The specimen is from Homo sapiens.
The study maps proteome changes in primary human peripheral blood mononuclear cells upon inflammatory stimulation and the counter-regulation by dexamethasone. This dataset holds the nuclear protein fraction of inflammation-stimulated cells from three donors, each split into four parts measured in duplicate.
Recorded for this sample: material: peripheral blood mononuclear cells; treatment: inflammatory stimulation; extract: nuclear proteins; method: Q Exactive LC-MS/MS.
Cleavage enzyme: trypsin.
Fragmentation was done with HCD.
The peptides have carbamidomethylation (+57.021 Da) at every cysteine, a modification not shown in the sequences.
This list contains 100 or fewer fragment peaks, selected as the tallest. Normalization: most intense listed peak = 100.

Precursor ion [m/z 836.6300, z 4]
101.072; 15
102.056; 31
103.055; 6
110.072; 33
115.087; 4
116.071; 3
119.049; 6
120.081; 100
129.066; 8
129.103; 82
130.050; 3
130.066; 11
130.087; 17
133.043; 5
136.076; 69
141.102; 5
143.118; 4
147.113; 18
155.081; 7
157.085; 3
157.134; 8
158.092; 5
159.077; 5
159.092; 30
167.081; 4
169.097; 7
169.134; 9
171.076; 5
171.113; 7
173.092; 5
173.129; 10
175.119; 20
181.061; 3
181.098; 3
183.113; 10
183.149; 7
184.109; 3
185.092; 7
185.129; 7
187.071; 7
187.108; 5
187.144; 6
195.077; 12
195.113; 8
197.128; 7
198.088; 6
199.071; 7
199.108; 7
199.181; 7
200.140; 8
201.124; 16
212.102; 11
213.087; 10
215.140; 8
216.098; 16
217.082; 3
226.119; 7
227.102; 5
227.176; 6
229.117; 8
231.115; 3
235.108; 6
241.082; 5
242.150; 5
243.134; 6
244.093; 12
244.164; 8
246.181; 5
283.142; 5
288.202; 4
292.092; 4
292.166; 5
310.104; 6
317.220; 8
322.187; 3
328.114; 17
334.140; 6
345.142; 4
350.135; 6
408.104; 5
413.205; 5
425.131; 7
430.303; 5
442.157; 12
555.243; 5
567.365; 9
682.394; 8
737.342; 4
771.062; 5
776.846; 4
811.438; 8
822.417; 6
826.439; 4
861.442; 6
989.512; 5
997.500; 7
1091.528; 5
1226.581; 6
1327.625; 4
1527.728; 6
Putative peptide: NPDDITN(+0.98)EEYGEFYKSLTNDWEDHLAVK, moderate, 80%; or NPDDITNEEYGEFYKSLTNDWEDHLAVK isolated at M+1, very low, 15%
Neutral mass: 3342.491 Da
Explained peaks for the leading candidate:
| m/z | ion |
|---|---|
| 102.056 | imm(E) |
| 110.072 | imm(H) |
| 120.081 | imm(F) |
| 129.103 | y1-H2O+ |
| 130.087 | y1-NH3+ |
| 136.076 | imm(Y) |
| 147.113 | y1+ |
| 159.092 | imm(W) |
| 184.109 | a2+ |
| 195.077 | b2-NH3+ |
| 212.102 | b2+ |
| 246.181 | y2+ |
| 310.104 | b3-NH3+ |
| 317.220 | y3+ |
| 322.187 | int HLA |
| 328.114 | int PDD |
| 334.140 | int GEF |
| 350.135 | int EYG |
| 425.131 | b4-NH3+ |
| 430.303 | y4+ |
| 442.157 | b4+ |
| 555.243 | b5+ |
| 567.365 | y5+ |
| 682.394 | y6+ |
| 811.438 | y7+ |
| 997.500 | y8+ |
| 1226.581 | y10+ |
| 1327.625 | y11+ |
| 1527.728 | y13+ |